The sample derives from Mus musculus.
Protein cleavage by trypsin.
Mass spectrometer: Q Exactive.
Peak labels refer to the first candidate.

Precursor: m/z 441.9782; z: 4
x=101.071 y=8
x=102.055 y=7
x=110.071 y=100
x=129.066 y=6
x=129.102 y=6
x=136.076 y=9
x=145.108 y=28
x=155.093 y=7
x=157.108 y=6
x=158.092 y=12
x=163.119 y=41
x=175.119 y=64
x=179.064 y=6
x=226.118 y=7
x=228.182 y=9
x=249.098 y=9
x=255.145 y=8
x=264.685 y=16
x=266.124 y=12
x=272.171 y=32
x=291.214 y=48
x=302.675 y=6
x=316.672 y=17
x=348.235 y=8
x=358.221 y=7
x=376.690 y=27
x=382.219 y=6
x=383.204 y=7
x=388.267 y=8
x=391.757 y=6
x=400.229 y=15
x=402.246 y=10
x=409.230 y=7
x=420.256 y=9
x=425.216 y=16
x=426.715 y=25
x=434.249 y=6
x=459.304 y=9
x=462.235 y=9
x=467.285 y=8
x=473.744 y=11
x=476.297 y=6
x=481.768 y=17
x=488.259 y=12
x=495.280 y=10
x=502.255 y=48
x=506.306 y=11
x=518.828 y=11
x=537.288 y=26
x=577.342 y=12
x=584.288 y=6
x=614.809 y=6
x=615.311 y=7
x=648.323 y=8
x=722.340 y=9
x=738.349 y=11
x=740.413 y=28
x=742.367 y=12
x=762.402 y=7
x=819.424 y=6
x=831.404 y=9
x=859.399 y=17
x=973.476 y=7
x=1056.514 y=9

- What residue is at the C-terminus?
  R, arginine.

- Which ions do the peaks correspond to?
  175.119 y1
272.171 y2
400.229 y3
537.288 y4
762.402 y6
819.424 y7
742.367 y13++
376.690 b5++
425.216 b6++
473.744 b7++
502.255 b8++
614.809 b10++
157.108 y1-H2O
158.092 y1-NH3
255.145 y2-NH3
382.219 y3-H2O
383.204 y3-NH3
648.323 y5-NH3
226.118 int(PQ)
266.124 int(QH)
101.071 Imm-Q
110.071 Imm-H
145.108 intact tag
615.311 b10++ isotope

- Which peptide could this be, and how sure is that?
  {"(+144.10)-HC(+57.02)RPGPPGPQHQPR": "99%"}

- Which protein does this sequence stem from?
  Palmitoyltransferase ZDHHC19 (Zdhhc19, Q810M5), residues 289 to 302.

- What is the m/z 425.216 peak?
  The peak at m/z 425.216 belongs to b6++, i.e. the first 6 residues (HCRPGP), charge 2+.

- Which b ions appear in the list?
  b5, b6, b7, b8 and b10.

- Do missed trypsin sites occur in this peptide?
  No.